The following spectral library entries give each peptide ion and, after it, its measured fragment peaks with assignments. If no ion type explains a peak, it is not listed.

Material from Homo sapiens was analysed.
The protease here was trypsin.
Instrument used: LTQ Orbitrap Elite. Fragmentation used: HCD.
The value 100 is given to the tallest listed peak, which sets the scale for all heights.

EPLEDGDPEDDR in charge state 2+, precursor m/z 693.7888
158.093 (1) y1-NH3
175.120 (23) y1
183.150 (7) int PL-CO
199.109 (7) a2
209.093 (14) b2-H2O
211.145 (1) int PL
213.088 (1) int DP
215.140 (6) int LE-CO
227.103 (3) b2
243.134 (13) int LE
273.121 (1) y2-NH3
290.147 (31) y2
322.177 (3) b3-H2O
340.151 (1) int LED-H2O
340.189 (2) b3
342.131 (1) int DPE
358.162 (4) int LED
405.174 (6) y3
451.220 (1) b4-H2O
457.158 (3) int DPED
534.221 (1) y4
613.261 (3) y5-H2O
614.246 (4) y5-NH3
629.270 (1) y11++
631.270 (100) y5
746.299 (2) y6
803.320 (16) y7
900.341 (1) y8-H2O
918.348 (17) y8
1029.377 (7) y9-H2O
1047.388 (10) y9
1160.472 (7) y10
Probability correct: 99%

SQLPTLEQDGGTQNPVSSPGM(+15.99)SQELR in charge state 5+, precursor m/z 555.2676
155.082 (10) int PG
159.077 (6) int GT
169.134 (32) int PV-CO
171.113 (8) int PT-CO
175.120 (17) y1
181.098 (11) int PT-H2O
197.129 (15) int PV
198.088 (11) b2-H2O
199.072 (8) b2-NH3
199.109 (8) int PT
212.104 (8) int NP
216.099 (100) b2
243.110 (23) int QN
243.135 (6) int LE
266.151 (7) int PVS-H2O
284.161 (10) int PVS
288.204 (24) y2
294.182 (13) int LPT-H2O
302.118 (7) int PGM(+15.99)
311.172 (7) b3-H2O
312.193 (11) int LPT
329.183 (35) b3
353.183 (6) int LEQ-H2O
371.193 (6) int LEQ
417.248 (17) y3
435.229 (21) y8-CH4SO++
441.235 (9) int PTLE
458.221 (9) y8-H2O++
467.228 (47) y8++
509.275 (12) b5-H2O
527.286 (13) b5
545.308 (13) y4
622.360 (9) b6-H2O
632.339 (38) y5
640.374 (12) b6
772.397 (17) y7-CH4SO
779.378 (8) y6
836.395 (15) y7
869.447 (31) y8-CH4SO
933.448 (20) y8
956.482 (6) y9-CH4SO
1020.491 (6) y9
1043.515 (21) y10-CH4SO
1107.512 (15) y10
Probability correct: 99%